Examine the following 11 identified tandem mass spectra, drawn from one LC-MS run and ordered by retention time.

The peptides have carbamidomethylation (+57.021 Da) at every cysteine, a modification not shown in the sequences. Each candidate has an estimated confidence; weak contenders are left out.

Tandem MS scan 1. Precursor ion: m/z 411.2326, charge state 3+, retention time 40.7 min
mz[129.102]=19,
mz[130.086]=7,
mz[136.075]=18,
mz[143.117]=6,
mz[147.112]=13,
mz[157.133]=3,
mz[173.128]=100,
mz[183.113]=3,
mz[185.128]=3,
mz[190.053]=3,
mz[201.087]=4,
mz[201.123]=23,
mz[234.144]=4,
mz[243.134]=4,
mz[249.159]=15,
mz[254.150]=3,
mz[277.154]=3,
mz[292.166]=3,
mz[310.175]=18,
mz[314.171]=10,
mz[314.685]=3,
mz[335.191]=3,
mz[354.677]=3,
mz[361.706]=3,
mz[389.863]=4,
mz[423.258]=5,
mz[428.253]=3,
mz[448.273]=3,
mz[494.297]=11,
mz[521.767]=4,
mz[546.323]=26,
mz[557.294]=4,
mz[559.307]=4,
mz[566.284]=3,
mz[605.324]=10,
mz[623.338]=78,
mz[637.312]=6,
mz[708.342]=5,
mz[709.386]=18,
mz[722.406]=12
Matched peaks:
y1-H2O	129.102
y1	147.112
y1-NH3	130.086
a2	143.117
y2	234.144
y5-NH3	559.307
b5	557.294
y3	335.191
y4	448.273
b4	428.253
ID: GIKEEVQLTSK
Confidence: 90%
Bonds covered: 6 of 10
Apparently also in the isolation window: TVEALYK [z=2] - b2 201.123, y2 310.175, y3 423.258, y4 494.297, y5 623.338, y6 722.406

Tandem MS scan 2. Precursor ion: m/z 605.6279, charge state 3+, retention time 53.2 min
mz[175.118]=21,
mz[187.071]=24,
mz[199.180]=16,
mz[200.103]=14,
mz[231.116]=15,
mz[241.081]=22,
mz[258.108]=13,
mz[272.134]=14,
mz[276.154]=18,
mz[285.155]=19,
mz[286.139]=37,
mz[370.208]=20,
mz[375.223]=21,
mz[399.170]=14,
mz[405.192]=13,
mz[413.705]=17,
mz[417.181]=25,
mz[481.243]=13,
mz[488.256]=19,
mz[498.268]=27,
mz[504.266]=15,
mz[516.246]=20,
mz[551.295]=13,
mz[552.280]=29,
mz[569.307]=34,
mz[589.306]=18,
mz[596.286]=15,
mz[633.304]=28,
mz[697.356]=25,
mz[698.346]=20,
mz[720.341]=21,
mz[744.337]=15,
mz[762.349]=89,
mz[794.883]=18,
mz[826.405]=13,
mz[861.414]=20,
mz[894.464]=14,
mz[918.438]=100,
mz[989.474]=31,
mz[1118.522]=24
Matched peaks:
y8	918.438
y6	762.349
int GVE	286.139
b5	569.307
y9	989.474
b5-NH3	552.280
y5	633.304
b4	498.268
b6	697.356
y10	1118.522
y3	375.223
b3	370.208
y7	861.414
y2	276.154
y4	504.266
y6-H2O	744.337
int QA	200.103
b5-H2O	551.295
int QE	258.108
b4-NH3	481.243
b7	826.405
ID: QLQQAQEAGVEEEVEK
Confidence: 99%
Bonds covered: 12 of 15

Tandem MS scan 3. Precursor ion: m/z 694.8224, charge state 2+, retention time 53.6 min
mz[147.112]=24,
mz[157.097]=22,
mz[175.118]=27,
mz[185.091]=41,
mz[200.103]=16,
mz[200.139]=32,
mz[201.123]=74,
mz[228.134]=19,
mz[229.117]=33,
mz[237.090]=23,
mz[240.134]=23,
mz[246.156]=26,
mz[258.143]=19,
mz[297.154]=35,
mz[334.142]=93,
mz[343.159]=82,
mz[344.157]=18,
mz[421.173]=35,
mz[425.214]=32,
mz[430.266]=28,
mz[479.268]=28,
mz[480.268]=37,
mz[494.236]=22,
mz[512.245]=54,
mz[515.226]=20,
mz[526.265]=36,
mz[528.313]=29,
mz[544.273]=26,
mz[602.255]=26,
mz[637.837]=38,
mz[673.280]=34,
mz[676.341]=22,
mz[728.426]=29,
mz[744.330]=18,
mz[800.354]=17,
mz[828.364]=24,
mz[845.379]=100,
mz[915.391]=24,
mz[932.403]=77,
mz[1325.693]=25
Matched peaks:
y8	845.379
y3	334.142
int PAQQS	512.245
b6-H2O	526.265
y4	421.173
int PAQ	297.154
int PAQQ	425.214
b6	544.273
y8-NH3	828.364
y2	237.090
int QQS	344.157
b2	200.103
ID: QATSGVPAQQSPSM
Confidence: 90%
Bonds covered: 5 of 13

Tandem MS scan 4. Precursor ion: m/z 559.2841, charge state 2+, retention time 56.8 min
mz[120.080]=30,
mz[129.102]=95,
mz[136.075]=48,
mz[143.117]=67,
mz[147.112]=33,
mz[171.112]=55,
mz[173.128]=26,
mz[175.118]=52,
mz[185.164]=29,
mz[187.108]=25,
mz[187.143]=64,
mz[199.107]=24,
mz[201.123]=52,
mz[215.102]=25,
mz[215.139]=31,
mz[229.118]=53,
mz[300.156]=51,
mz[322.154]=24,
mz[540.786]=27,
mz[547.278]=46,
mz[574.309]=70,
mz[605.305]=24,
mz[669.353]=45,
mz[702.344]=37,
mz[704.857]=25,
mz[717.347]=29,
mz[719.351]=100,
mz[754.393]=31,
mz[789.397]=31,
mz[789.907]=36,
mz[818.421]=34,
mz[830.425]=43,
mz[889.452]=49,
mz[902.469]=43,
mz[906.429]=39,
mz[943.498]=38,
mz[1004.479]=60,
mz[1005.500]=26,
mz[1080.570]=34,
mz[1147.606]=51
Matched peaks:
y6	719.351
y9	1004.479
b2	229.118
y1	175.118
a2	201.123
b3	300.156
y8	889.452
y7	818.421
y5	605.305
ID: IDAVNAEMVR
Confidence: 99%
Bonds covered: 6 of 9

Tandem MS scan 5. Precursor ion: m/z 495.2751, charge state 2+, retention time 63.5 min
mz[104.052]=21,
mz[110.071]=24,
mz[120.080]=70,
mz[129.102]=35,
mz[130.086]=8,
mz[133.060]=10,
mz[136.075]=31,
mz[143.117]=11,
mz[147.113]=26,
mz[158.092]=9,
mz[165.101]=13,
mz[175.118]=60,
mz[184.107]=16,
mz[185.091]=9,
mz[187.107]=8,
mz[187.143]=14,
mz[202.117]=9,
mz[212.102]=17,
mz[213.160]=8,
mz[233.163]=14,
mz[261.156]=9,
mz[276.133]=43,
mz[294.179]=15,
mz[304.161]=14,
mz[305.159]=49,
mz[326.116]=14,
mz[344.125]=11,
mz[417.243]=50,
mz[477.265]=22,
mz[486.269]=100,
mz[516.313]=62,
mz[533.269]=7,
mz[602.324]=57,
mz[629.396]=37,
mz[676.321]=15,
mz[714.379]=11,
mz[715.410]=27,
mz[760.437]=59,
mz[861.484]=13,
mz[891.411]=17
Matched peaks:
prec-H2O++	486.269
y4	516.313
y1	175.118
y6	760.437
y3	417.243
y5	629.396
M immonium	104.052
b2-H2O	212.102
y2	304.161
y7	861.484
b3-NH3	344.125
y1-NH3	158.092
a2	202.117
int LV	213.160
ID: QTMLVLER
Confidence: 99%
Bonds covered: 7 of 7

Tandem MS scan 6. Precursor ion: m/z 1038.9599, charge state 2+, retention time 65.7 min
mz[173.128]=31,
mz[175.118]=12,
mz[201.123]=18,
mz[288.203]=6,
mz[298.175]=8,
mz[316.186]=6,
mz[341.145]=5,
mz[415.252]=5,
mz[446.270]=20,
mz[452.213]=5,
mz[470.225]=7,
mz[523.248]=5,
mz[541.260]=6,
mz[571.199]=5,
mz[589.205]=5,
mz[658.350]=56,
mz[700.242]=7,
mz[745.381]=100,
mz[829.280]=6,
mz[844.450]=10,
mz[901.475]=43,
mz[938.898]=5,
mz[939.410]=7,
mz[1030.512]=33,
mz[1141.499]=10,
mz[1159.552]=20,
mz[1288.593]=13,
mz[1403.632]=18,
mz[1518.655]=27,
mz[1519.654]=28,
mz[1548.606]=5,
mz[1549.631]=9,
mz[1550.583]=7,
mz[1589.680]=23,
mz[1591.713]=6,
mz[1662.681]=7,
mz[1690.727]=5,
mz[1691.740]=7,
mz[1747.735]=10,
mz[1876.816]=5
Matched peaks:
y7	745.381
y6	658.350
y9	901.475
y10	1030.512
a2	173.128
y14 13C	1519.654
y14	1518.655
y15	1589.680
y11	1159.552
y4	446.270
b2	201.123
y13	1403.632
y12	1288.593
y1	175.118
y17	1747.735
y8	844.450
y16 13C	1691.740
b5-H2O	470.225
b6-H2O	541.260
y2	288.203
y18	1876.816
y16	1690.727
y18++	938.898
ID: SIEGTADDEEEGVSPDSAIR
Confidence: 99%
Bonds covered: 16 of 19

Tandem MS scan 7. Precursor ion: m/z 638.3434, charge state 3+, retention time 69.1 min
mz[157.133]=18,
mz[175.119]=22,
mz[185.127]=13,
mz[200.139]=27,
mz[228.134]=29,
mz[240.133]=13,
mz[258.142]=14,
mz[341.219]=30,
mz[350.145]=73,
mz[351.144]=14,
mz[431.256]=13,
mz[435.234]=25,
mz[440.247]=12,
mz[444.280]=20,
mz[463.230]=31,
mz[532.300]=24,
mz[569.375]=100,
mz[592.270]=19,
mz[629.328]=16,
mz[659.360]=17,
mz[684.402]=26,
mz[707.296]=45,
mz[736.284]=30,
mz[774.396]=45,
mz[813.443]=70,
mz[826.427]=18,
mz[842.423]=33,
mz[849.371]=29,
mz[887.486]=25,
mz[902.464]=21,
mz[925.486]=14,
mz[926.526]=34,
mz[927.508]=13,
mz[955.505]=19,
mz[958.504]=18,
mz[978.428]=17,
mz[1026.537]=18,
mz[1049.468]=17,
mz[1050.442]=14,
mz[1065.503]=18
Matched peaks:
y7	774.396
b8	842.423
y8-H2O++	435.234
y8	887.486
y4	444.280
b9	955.505
y9	958.504
b10	1026.537
y6	659.360
b2	258.142
a9	927.508
b2-H2O	240.133
ID: KEETLSPGIALDQSPVTK
Confidence: 90%
Bonds covered: 7 of 17

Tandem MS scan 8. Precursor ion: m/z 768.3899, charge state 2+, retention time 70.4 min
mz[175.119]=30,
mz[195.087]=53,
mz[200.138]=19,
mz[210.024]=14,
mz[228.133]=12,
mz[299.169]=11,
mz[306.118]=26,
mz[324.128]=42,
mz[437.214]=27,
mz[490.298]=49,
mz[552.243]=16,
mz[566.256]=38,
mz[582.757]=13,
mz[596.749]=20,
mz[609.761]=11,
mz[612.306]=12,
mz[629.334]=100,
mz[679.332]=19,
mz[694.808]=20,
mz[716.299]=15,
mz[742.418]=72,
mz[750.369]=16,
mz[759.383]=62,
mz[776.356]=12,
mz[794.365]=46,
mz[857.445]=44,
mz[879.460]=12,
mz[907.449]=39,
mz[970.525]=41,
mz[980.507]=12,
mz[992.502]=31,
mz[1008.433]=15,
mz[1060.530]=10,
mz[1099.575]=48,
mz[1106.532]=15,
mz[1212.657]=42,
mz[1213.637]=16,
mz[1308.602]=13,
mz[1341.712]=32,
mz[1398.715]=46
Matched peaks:
y6	629.334
y7	742.418
prec-H2O++	759.383
b2	195.087
y10	1099.575
b7	794.365
y13	1398.715
y8	857.445
b3	324.128
y11	1212.657
y9	970.525
b8	907.449
b5	566.256
y1	175.119
b4	437.214
b3-H2O	306.118
b6	679.332
y6-NH3	612.306
a8	879.460
b7-H2O	776.356
ID: HGELELDIPGAQTR
Confidence: 99%
Bonds covered: 9 of 13

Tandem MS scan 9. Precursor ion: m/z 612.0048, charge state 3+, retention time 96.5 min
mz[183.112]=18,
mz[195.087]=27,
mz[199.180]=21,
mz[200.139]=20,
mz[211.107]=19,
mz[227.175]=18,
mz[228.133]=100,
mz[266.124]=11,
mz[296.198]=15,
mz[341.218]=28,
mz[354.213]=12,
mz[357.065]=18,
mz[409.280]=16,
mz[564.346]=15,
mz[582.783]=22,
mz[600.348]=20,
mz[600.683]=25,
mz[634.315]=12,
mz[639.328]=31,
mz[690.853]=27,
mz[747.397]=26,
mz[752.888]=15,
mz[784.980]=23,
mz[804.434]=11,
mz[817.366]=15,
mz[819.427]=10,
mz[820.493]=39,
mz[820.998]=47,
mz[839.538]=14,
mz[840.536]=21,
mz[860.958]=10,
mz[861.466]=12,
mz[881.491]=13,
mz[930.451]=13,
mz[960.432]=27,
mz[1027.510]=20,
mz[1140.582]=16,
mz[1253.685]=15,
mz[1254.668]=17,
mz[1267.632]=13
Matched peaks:
b2	228.133
b3	341.218
y12++	690.853
y13++	747.397
a2	200.139
b2-NH3	211.107
y5	564.346
y11	1267.632
y11++	634.315
y3	354.213
y15++ 13C	861.466
y15++	860.958
ID: INIILSETDRDPLHVV
Confidence: 90%
Bonds covered: 7 of 15

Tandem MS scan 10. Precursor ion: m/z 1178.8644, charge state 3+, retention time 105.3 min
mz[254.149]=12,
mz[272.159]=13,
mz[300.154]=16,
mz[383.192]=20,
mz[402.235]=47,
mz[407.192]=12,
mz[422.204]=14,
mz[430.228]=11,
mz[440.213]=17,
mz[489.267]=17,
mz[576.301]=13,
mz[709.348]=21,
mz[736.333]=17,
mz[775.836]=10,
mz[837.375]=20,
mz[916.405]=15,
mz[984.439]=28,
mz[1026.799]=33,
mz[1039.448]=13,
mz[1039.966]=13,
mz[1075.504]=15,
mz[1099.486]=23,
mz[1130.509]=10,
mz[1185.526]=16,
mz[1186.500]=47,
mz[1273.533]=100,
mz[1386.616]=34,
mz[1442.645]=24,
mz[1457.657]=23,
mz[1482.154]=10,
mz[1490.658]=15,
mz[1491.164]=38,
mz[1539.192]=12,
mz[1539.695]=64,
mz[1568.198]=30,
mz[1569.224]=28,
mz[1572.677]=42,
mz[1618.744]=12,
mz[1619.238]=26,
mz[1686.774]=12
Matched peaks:
y12	1273.533
y11	1186.500
y4	402.235
y15	1572.677
y29++ 13C	1491.164
y13	1386.616
y9	984.439
y14	1457.657
y10	1099.486
y8	837.375
b4-H2O	383.192
y5	489.267
b5-H2O	440.213
y7	736.333
b3	300.154
b19-H2O++	916.405
y29++	1490.658
a3	272.159
y6	576.301
int PPPD	407.192
y30++	1539.192
y29-NH3++	1482.154
ID: EGITGPPPDSSKPMGPDDAIDALSSDFTCSSPTGK
Confidence: 90%
Bonds covered: 15 of 34

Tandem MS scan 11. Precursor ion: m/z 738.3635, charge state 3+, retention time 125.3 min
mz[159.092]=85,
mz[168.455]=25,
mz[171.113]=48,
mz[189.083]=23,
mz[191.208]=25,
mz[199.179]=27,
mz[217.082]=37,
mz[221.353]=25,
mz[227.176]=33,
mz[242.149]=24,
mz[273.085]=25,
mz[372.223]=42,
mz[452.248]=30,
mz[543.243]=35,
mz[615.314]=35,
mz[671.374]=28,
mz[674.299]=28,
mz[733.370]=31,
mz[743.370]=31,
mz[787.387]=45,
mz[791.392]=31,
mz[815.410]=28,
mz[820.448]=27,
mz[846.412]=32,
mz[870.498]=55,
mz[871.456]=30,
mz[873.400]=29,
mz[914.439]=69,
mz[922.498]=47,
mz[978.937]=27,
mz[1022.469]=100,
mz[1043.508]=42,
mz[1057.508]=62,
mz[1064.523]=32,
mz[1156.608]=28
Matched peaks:
W immonium	159.092
y8	1057.508
b7	787.387
b9	1043.508
y5	615.314
y6	743.370
b13-NH3++	791.392
y4	452.248
b6	674.299
ID: DKTAEEIQQIWQQYFSAK
Confidence: 90%
Bonds covered: 7 of 17

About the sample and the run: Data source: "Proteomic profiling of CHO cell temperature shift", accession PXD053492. Biological source: Cricetulus griseus. Experimental condition: strain: CHO-K1 (monoclonal antibody producing); material: cells; medium: SFM-II; treatment: temperature shift to 31 °C. For digestion, trypsin was used. The peptide ions were fragmented by HCD; the mass spectrometer was Orbitrap Eclipse.